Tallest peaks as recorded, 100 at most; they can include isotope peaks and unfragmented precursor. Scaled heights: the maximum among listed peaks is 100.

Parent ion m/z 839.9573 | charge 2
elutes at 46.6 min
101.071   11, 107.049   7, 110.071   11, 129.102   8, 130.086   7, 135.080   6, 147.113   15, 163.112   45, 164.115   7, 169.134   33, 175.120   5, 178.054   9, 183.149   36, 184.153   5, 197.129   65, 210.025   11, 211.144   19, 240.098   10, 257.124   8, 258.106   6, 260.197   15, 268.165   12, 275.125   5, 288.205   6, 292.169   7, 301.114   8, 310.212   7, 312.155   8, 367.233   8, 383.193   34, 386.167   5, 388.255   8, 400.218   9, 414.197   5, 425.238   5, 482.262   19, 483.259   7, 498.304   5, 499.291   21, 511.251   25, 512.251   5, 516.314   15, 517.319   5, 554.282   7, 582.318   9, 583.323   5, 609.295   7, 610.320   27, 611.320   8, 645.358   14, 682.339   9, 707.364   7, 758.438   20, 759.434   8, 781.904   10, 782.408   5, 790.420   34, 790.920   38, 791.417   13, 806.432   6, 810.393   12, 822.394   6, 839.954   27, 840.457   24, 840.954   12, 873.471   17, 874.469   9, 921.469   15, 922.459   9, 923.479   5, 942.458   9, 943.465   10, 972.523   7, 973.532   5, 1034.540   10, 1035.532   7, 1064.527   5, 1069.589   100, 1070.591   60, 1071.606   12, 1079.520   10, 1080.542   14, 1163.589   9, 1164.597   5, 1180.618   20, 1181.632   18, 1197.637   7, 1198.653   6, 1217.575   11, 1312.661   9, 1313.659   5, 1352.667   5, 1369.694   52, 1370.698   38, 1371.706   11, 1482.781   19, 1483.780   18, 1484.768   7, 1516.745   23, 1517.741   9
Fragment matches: 147.113: y1 +K; 260.197: y2 +I; 388.255: y3 +Q; 516.314: y4 +Q; 645.358: y5 +E; 758.438: y6 +I; 873.471: y7 +D; 1069.589: y9 +PV; 1197.637: y10 +Q; 1312.661: y11 +D; 1369.694: y12 +G; 1482.781: y13 +I; 790.420: y14^2+ +P; 197.129: b2 +VP; 310.212: b3 +I; 367.233: b4 +G; 482.262: b5 +D; 610.320: b6 +Q; 806.432: b8 +PV; 921.469: b9 +D; 1034.540: b10 +I; 1163.589: b11 +E; 129.102: y1-H2O; 130.086: y1-NH3; 498.304: y4-H2O; 499.291: y4-NH3; 1180.618: y10-NH3; 1352.667: y12-NH3; 781.904: y14-NH3^2+; 169.134: a2; 839.954: prec^2+; 183.149: int(PI-CO); 211.144: int(PI); 257.124: int(QQ); 268.165: int(PIG); 301.114: int(GDQ); 312.155: int(PVD); 383.193: int(PIGD); 386.167: int(EQQ); 414.197: int(IGDQ); 425.238: int(PVDI); 511.251: int(PIGDQ); 554.282: int(PVDIE); 682.339: int(PVDIEQ); 101.071: Q immonium; 184.153: int(PI-CO) M+1; 512.251: int(PIGDQ) M+1; 517.319: y4 M+1; 611.320: b6 M+1; 782.408: y14-NH3^2+ M+1; 790.920: y14^2+ M+1; 791.417: y14^2+ M+2; 840.457: prec^2+ M+1; 840.954: prec^2+ M+2; 874.469: y7 M+1; 1070.591: y9 M+1; 1164.597: b11 M+1; 1313.659: y11 M+1; 1370.698: y12 M+1; 1371.706: y12 M+2; 1483.780: y13 M+1
ID: VPIGDQPVDIEQQIK (firm, 99%)
Chemical formula: C74H123N19O25
Matched intensity: 74%
Precursor neutral mass: 1677.900 Da
Order not shown by the fragments: P7-V8

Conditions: The protease here was trypsin. Recorded with HCD fragmentation (instrument: Q Exactive).